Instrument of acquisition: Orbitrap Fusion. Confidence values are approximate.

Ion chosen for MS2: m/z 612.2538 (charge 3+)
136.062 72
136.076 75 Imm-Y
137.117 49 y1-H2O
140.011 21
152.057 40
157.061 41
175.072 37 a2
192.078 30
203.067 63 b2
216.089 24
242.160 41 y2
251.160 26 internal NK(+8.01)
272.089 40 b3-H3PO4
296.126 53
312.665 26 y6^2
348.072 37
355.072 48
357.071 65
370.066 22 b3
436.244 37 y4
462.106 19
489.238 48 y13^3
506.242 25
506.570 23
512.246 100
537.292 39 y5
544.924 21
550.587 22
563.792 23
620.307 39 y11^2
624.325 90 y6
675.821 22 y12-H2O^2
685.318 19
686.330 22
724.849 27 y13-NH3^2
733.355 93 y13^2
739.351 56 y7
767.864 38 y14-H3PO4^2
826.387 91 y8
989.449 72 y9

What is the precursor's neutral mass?
1833.740 Da, where the mass equals 3 times (m/z − 1.00728).

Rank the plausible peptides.
SDS(+79.97)PENK(+8.01)YSDSTGHSK(+8.01)
Est. probability: 98%